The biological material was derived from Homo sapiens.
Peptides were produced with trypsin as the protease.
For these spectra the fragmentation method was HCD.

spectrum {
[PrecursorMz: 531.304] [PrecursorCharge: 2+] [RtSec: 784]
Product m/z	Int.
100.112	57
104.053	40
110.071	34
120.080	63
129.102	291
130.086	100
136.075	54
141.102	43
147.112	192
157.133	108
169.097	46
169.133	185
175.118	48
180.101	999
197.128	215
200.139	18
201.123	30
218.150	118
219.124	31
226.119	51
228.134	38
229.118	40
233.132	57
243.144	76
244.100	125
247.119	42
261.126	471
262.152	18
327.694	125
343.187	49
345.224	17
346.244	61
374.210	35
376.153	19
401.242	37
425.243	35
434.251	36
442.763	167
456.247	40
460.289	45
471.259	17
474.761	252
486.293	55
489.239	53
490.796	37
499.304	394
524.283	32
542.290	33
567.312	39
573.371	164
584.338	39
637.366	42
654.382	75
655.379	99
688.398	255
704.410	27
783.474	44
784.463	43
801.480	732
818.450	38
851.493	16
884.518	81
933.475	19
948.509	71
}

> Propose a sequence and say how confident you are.
LM[Oxidation]LDLNKAK
Assignment confidence: very high

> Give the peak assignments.
147.112 = y(1); 218.150 = y(2); 346.244 = y(3); 460.289 = y(4); 573.371 = y(5); 688.398 = y(6); 801.480 = y(7); 401.242 = y(7)²⁺; 948.509 = y(8); 474.761 = y(8)²⁺; 261.126 = b(2); 374.210 = b(3); 489.239 = b(4); 129.102 = y(1)-H2O; 130.086 = y(1)-NH3; 200.139 = y(2)-H2O; 201.123 = y(2)-NH3; 783.474 = y(7)-H2O; 884.518 = y(8)-CH4SO; 442.763 = y(8)-CH4SO²⁺; 197.128 = b(2)-CH4SO; 851.493 = b(8)-CH4SO; 233.132 = a(2); 499.304 = p-CH4SO²⁺; 228.134 = int LN; 229.118 = int LD; 243.144 = int NK; 376.153 = int M[Oxidation]LD; 456.247 = int LDLN; 104.053 = imm M